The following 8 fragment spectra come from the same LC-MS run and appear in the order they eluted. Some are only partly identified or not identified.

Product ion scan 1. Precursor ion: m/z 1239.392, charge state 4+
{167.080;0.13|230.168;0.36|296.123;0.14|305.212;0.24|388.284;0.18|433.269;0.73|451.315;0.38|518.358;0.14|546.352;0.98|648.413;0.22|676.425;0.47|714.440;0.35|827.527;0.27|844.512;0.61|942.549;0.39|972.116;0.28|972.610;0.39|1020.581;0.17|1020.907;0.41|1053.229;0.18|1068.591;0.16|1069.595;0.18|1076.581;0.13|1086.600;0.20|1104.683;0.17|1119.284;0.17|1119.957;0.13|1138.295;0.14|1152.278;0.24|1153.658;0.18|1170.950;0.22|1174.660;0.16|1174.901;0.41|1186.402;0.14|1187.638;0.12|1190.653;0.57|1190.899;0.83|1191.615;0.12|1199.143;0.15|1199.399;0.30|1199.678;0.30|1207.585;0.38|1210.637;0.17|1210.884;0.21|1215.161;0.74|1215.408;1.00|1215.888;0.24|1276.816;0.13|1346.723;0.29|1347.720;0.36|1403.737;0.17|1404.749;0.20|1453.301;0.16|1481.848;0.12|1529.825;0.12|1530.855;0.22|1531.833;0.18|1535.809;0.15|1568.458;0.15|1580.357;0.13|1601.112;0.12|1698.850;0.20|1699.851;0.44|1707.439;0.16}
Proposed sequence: [TMTpro]-QLPALDGSLM[Oxidation]GPES[Phospho]PPAQEEEAPVS[Phospho]PHK[TMTpro]K[TMTpro]PAPQK[TMTpro] at M+1 (0.90) / [TMTpro]-QLPALDGSLM[Oxidation]GPES[Phospho]PPAQ[Deamidated]EEEAPVS[Phospho]PHK[TMTpro]K[TMTpro]PAPQK[TMTpro] (0.05)
Deamidation and a 13C precursor both add about 1 Da.
PTMs: a TMTpro tag on the N-terminus, oxidation on M10, phosphorylation on S14, phosphorylation on S25, a TMTpro tag on K28, a TMTpro tag on K29 and a TMTpro tag on K34; Molecular formula: C188[13C]28H352N46[15N]8O70P2S; Theoretical neutral mass: 4952.5542 Da; Taxon: Homo sapiens; Order not fixed by the main ion series: P3-A4, G7-S8, P12-S14, P15-A22, P23-S25, P26-K28, P30-A31, P32-Q33
Fragment matches (first sequence): intact tag at 305.21, b1 at 433.27, y1 at 451.32, a2 at 518.36, b2 at 546.35, y9^3 at 648.41, y3 at 676.43, b4 at 714.44, b5 at 827.53, y5 at 844.51, b6 at 942.55, y9^2 at 972.12, y9^2 isotope at 972.61, y20^3 at 1053.23, b8-H2O at 1068.59, b8-H2O isotope at 1069.60, b8 at 1086.60, y12-H3PO4^2 at 1104.68, y12^2 at 1153.66, b9 at 1199.68, y6 at 1276.82, b10 at 1346.72, b10 isotope at 1347.72, b11 at 1403.74, b11 isotope at 1404.75, y19-H3PO4^2 at 1481.85, b14-H3PO4 at 1698.85, b14-H3PO4 isotope at 1699.85

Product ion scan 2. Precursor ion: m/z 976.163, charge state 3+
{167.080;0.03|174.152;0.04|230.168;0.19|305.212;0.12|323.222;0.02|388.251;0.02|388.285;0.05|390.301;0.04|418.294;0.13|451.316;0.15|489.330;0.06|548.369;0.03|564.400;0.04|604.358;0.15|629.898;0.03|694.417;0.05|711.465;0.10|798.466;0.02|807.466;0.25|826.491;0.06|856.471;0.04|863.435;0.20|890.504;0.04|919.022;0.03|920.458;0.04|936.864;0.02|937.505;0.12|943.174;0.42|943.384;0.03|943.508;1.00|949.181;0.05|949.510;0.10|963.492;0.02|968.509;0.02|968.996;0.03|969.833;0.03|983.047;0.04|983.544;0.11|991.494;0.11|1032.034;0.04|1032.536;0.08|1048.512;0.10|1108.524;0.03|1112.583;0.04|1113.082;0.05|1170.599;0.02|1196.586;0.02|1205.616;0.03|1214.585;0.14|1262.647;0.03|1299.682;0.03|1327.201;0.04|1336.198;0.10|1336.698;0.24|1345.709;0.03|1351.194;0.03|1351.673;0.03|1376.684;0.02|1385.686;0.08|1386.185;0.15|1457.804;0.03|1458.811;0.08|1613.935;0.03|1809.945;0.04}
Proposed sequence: [TMTpro]-LADSGDGAGPS[Phospho]PEEK[TMTpro]DFLK[TMTpro] at M+1 (0.99)
PTMs: a TMTpro tag on the N-terminus, phosphorylation on S11, a TMTpro tag on K15 and a TMTpro tag on K19; Molecular formula: C107[13C]21H205N24[15N]6O44P; Theoretical neutral mass: 2924.4990 Da; Taxon: Homo sapiens; Order not fixed by the main ion series: S4-D6, P10-S11, P12-E13
Fragment matches: intact tag at 305.21, a1 at 390.30, b1 at 418.29, y1 at 451.32, b2 at 489.33, y2 at 564.40, b3 at 604.36, y5^2 at 629.90, y6^2 at 694.42, y3 at 711.47, y8-H2O^2 at 798.47, y8^2 at 807.47, y4 at 826.49, b6 at 863.44, y10-H3PO4^2 at 890.50, b7 at 920.46, parent-H3PO4^3 at 943.17, parent-H3PO4^3 isotope at 943.51, a8 at 963.49, parent-H2O^3 at 969.83, y13-H3PO4^2 at 983.05, y13-H3PO4^2 isotope at 983.54, b8 at 991.49, y13^2 at 1032.03, y13^2 isotope at 1032.54, b9 at 1048.51, y16-H3PO4^2 at 1112.58, y16-H3PO4^2 isotope at 1113.08, y18-H3PO4^2 at 1205.62, b11-H3PO4 at 1214.59, y8 at 1613.94

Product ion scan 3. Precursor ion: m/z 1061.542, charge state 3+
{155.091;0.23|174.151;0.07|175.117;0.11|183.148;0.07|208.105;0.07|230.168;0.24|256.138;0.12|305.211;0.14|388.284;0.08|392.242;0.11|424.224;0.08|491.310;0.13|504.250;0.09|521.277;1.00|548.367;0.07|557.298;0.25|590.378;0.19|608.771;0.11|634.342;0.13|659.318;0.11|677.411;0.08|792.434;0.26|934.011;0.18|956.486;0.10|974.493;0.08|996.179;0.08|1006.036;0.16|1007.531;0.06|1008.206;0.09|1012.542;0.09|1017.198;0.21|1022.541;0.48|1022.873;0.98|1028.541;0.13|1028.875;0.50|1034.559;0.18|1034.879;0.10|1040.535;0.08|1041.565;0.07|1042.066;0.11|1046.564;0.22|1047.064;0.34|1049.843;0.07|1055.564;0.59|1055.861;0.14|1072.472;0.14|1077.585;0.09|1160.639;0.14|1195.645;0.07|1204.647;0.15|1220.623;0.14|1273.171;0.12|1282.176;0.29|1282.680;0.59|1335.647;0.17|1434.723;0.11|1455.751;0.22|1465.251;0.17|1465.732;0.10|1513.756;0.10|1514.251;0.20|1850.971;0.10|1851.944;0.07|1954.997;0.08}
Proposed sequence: [TMTpro]-SVVSDLEADDVK[TMTpro]GSVPLSSS[Phospho]PPATH (0.75) / [TMTpro]-SVVSDLEADDVK[TMTpro]GSVPLSS[Phospho]SPPATH (0.10) / [TMTpro]-SVVSDLEADDVK[TMTpro]GSVPLS[Phospho]SSPPATH (0.10) / [TMTpro]-SVVSDLEADDVK[TMTpro]GSVPLSSSPPAT[Phospho]H (0.05)
The site of the modification is ambiguous.
Taxon: Homo sapiens
Fragment matches (first sequence): intact tag at 305.21, b1 at 392.24, b2 at 491.31, y5-H2O at 504.25, b3 at 590.38, b4 at 677.41, b5 at 792.43, b12^2 at 934.01, b14^2 at 1006.04, parent-H3PO4^3 at 1028.88, b7 at 1034.56, b15-H2O^2 at 1046.56, b15-NH3^2 at 1047.06, b15^2 at 1055.56, parent-NH3^3 at 1055.86, b17^2 at 1160.64, b18-NH3^2 at 1195.65, b9 at 1220.62, b20-H3PO4^2 at 1282.18, b20-H3PO4^2 isotope at 1282.68, b10 at 1335.65, b11 at 1434.72, b24^2 at 1514.25

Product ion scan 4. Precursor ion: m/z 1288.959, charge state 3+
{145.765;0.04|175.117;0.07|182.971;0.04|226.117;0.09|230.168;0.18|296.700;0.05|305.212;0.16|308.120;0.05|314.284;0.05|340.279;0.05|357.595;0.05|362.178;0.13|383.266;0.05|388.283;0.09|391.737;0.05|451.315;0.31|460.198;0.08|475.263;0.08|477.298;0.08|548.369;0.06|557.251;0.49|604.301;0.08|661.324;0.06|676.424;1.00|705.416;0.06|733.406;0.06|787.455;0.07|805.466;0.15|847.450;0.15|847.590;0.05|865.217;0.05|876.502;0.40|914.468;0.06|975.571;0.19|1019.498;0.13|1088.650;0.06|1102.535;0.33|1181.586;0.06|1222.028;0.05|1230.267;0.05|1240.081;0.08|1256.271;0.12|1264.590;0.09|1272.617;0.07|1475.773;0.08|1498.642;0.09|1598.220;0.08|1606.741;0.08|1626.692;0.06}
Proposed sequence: [TMTpro]-TAQQNGDT[Phospho]PEAQGLDITTYGESNLVAEPQK[TMTpro] at M+1 (0.75)
Fragment matches: internal PQ at 226.12, intact tag at 305.21, y1 at 451.32, b2 at 477.30, y3 at 676.42, a4 at 705.42, b4 at 733.41, y4-H2O at 787.46, y4 at 805.47, b5 at 847.45, y5 at 876.50, y6 at 975.57, b7 at 1019.50, y7 at 1088.65, b8-H3PO4 at 1102.54

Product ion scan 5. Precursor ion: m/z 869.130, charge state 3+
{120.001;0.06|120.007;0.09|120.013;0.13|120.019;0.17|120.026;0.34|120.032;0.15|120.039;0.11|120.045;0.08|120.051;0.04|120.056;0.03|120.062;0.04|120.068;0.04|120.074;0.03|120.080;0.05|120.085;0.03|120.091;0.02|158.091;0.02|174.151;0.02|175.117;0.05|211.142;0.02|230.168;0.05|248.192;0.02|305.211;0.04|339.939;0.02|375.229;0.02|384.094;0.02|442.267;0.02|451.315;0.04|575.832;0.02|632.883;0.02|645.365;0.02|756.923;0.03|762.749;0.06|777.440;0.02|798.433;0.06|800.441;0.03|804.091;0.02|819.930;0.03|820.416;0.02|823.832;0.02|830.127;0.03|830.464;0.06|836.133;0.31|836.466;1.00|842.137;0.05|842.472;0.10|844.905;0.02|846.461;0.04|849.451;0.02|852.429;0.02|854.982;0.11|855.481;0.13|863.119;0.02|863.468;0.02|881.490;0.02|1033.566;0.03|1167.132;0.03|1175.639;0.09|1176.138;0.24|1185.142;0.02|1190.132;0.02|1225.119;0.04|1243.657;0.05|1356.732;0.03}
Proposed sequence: [TMTpro]-HSSIS[Phospho]PVRLPLNSSLGAELSR at M+1 (0.55) / [TMTpro]-HS[Phospho]SISPVRLPLNSSLGAELSR at M+1 (0.20) / [TMTpro]-HSS[Phospho]ISPVRLPLNSSLGAELSR at M+1 (0.15)
The site of the modification is ambiguous.
Fragment matches (first sequence): y1-NH3 at 158.09, y1 at 175.12, intact tag at 305.21, y3 at 375.23, b1 at 442.27, b8-H3PO4^2 at 575.83, y14^2 at 756.92, b5-H3PO4 at 798.43, parent-H3PO4^3 at 836.13, parent-H3PO4^3 isotope at 836.47, y16-NH3^2 at 846.46, y16^2 at 854.98, y16^2 isotope at 855.48, parent-NH3^3 at 863.12, b14-H3PO4^2 at 881.49, y12 at 1243.66, y13 at 1356.73

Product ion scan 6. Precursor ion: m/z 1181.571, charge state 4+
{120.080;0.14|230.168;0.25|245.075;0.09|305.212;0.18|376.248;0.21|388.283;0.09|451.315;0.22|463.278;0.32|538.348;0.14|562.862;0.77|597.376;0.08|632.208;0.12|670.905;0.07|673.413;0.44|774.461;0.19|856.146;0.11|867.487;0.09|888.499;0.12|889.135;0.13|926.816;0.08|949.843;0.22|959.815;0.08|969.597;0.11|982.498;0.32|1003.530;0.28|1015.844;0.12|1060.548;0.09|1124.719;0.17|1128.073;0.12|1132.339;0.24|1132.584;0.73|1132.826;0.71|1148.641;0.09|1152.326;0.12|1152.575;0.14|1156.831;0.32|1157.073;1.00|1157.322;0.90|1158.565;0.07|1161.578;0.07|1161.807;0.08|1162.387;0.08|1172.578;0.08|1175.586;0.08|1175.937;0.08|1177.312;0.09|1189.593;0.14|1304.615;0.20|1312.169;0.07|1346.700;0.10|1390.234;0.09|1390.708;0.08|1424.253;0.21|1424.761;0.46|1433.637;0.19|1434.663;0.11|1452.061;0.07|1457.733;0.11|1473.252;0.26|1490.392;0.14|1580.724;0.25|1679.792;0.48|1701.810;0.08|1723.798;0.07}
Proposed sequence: [TMTpro]-ASPITNDGEDEFVPS[Phospho]DGLDK[TMTpro]DEYTFS[Phospho]PGK[TMTpro]SK[TMTpro] at M+1 (0.65) / [TMTpro]-ASPITNDGEDEFVPSDGLDK[TMTpro]DEY[Phospho]TFS[Phospho]PGK[TMTpro]SK[TMTpro] at M+1 (0.15) / [TMTpro]-ASPITNDGEDEFVPSDGLDK[TMTpro]DEYT[Phospho]FS[Phospho]PGK[TMTpro]SK[TMTpro] at M+1 (0.15)
The site of the modification is ambiguous.
Taxon: Homo sapiens
Fragment matches (first sequence): imm(F) at 120.08, internal ED at 245.08, intact tag at 305.21, b1 at 376.25, y1 at 451.32, b2 at 463.28, y2 at 538.35, y5^2 at 562.86, y6-H3PO4^2 at 597.38, y7-H3PO4^2 at 670.91, b4 at 673.41, b5 at 774.46, y10-H3PO4^2 at 867.49, b6 at 888.50, b7 at 1003.53, b8 at 1060.55, y5 at 1124.72, parent-H3PO4^4 at 1156.83, parent-H3PO4^4 isotope at 1157.07, parent-H3PO4^4 2nd isotope at 1157.32, b9 at 1189.59, b10 at 1304.62, y18-H3PO4^2 at 1473.25, b12 at 1580.72, b13 at 1679.79

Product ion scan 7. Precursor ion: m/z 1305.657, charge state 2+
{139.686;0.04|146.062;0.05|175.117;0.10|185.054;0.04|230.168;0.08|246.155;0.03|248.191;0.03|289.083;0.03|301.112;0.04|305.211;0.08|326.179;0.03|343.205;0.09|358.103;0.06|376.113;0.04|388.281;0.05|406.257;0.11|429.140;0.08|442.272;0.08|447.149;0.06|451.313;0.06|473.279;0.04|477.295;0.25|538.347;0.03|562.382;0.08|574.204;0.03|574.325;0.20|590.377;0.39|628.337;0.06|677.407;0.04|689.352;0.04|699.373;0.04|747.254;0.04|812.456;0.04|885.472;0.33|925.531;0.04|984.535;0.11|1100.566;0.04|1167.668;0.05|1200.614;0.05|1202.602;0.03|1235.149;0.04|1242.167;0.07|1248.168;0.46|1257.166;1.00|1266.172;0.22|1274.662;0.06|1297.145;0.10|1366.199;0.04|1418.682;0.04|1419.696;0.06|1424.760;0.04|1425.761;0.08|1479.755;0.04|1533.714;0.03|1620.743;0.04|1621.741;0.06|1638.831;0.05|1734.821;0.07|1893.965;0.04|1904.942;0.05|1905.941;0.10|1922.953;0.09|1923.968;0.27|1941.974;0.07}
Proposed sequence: [TMTpro]-TALPTS[Phospho]GSSAGELELLAGEVPAR (0.25) / [TMTpro]-TALPAS[Phospho]GSSTGELELLAGEVPAR (0.20) / [TMTpro]-TALPTSGS[Phospho]SAGELELLAGEVPAR (0.20) / [TMTpro]-TALPT[Phospho]SGSSAGELELLAGEVPAR (0.15)
Fragment matches (first sequence): y1 at 175.12, y2 at 246.16, intact tag at 305.21, y3-NH3 at 326.18, y3 at 343.21, b1 at 406.26, y4 at 442.27, b2 at 477.30, a3 at 562.38, b3 at 590.38, y6 at 628.34, y7 at 699.37, y8 at 812.46, y9 at 925.53, y11 at 1167.67, parent-NH3^2 at 1297.15, y14 at 1424.76, y17-NH3 at 1638.83, y20-H3PO4 at 1922.95

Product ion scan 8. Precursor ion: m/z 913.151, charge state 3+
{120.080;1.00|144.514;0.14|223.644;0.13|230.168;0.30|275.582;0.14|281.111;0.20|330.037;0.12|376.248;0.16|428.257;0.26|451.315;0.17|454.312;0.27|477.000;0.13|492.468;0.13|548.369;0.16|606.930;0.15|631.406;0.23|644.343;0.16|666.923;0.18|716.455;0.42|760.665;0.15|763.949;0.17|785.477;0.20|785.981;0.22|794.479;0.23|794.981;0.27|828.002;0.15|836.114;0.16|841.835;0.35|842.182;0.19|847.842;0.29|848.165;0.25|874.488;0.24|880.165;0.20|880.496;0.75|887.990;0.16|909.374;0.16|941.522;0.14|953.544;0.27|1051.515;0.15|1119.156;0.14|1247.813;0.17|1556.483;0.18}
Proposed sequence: [TMTpro]-K[TMTpro]GLPLGSAVSS[Phospho]PVLFS[Phospho]PVGR at M+1 (0.80) / [TMTpro]-K[TMTpro]GLPLGSAVS[Phospho]SPVLFS[Phospho]PVGR at M+1 (0.05)
The site of the modification is ambiguous.
Taxon: Homo sapiens
Fragment matches (first sequence): imm(F) at 120.08, y4 at 428.26, b3^2 at 454.31, b7^2 at 631.41, y6-H3PO4 at 644.34, b8^2 at 666.92, b9^2 at 716.46, b11-H3PO4^2 at 794.48, b11-H3PO4^2 isotope at 794.98, parent-H3PO4^3 at 880.17, parent-H3PO4^3 isotope at 880.50, b13^2 at 941.52, y9-H3PO4 at 953.54, y9 at 1051.52

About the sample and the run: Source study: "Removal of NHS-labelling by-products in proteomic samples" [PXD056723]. The study's record names Homo sapiens and Bos taurus. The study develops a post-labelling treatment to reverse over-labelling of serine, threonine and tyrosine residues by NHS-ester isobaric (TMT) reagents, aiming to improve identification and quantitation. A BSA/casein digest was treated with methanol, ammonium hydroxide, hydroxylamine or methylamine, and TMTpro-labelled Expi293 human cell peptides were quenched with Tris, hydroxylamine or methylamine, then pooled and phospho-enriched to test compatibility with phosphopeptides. Experimental condition: strain: Expi293; material: cell line tryptic peptides; treatment: pooled quench conditions; extract: phosphopeptide enriched (Zr IMAC); pooled channels: Tris, hydroxylamine, methylamine quench. The digestion used trypsin. Instrument used: Orbitrap Ascend. Fragmentation used: HCD.